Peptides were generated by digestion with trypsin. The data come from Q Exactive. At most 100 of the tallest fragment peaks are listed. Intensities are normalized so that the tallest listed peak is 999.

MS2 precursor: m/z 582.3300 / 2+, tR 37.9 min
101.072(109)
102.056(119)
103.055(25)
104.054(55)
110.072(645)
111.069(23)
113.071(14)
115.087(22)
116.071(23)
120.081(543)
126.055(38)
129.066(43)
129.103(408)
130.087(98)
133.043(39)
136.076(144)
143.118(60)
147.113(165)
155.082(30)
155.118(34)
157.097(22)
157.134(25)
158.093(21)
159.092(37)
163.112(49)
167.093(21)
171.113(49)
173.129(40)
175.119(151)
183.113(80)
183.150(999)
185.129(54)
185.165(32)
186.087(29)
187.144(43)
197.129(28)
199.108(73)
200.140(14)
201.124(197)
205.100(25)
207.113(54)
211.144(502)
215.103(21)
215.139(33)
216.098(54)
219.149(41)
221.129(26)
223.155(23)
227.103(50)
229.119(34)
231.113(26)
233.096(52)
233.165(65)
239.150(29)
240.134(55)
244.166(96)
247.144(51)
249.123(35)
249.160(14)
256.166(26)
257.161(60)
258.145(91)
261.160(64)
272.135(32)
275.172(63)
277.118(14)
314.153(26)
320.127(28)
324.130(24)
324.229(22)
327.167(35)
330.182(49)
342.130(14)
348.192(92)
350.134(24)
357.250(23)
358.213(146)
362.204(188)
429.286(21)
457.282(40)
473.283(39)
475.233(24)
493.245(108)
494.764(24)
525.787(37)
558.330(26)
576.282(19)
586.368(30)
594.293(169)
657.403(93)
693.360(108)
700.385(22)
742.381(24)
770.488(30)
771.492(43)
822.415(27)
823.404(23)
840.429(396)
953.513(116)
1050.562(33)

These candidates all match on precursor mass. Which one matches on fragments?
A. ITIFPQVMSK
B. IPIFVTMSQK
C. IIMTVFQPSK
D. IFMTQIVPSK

Choice B (IPIFVTMSQK). b and y ion matches: 4 for A, 12 for B, 5 for C and 5 for D.

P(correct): 99%
Fragment ions: 147.113: y1 +K, 275.172: y2 +Q, 362.204: y3 +S, 493.245: y4 +M, 594.293: y5 +T, 693.360: y6 +V, 840.429: y7 +F, 953.513: y8 +I, 1050.562: y9 +P, 525.787: y9^2+, 211.144: b2 +IP, 324.229: b3 +I, 129.103: y1-18, 130.087: y1-17, 257.161: y2-18, 258.145: y2-17, 475.233: y4-18, 576.282: y5-18, 822.415: y7-18, 823.404: y7-17, 183.150: a2, 173.129: int. VT-28, 183.113: int. VT-18, 201.124: int. VT, 205.100: int. TM-28, 216.098: int. SQ, 219.149: int. FV-28, 233.096: int. TM, 233.165: int. IF-28, 247.144: int. FV, 261.160: int. IF, 320.127: int. TMS, 330.182: int. FVT-18, 348.192: int. FVT, 358.213: int. PIF, 457.282: int. PIFV, 558.330: int. PIFVT, 101.072: imm. Q, 104.054: imm. M, 120.081: imm. F